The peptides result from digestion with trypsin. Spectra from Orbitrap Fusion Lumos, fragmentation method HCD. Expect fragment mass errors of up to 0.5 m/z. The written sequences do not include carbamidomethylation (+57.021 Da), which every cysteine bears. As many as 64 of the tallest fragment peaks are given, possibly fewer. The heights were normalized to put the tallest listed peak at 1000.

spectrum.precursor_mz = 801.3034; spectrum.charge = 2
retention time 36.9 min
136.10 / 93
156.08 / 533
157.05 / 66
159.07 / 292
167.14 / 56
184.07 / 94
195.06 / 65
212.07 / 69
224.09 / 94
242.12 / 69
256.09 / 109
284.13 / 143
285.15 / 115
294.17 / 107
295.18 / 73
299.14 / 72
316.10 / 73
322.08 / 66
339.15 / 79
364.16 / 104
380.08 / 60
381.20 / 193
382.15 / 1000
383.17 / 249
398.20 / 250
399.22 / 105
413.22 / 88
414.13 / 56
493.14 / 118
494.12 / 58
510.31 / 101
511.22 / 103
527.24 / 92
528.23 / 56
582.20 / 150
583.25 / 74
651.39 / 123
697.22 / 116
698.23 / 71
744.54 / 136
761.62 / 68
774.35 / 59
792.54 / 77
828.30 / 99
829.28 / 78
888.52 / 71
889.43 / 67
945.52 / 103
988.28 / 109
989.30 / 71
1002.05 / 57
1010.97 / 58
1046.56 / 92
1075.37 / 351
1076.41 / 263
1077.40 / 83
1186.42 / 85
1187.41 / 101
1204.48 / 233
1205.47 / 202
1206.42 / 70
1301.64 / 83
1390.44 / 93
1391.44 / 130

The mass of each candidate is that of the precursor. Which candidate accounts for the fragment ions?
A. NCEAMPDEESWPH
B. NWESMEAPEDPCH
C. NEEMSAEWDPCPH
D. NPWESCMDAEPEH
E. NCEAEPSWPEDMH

It is D, NPWESCMDAEPEH.

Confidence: almost certain
Peak annotations: 382.15 (y3+), 156.08 (y1+), 1075.37 (y9+), 159.07 (W immonium), 1076.41 (y9+ iso1), 398.20 (b3+), 383.17 (y3+ iso1), 1204.48 (y10+), 1205.47 (y10+ iso1), 381.20 (b3-NH3+), 582.20 (y5+), 744.54 (y12++), 493.14 (y4-H2O+), 697.22 (y6+), 285.15 (y2+), 988.28 (y8+), 364.16 (y3-H2O+), 511.22 (y4+), 510.31 (b4-NH3+), 828.30 (y7+), 184.07 (a2+), 1390.44 (y11+), 527.24 (b4+), 1186.42 (y10-H2O+), 583.25 (y5+ iso1), 989.30 (y8+ iso1), 212.07 (b2+), 195.06 (b2-NH3+), 380.08 (b3-H2O+), 774.35 (b6+)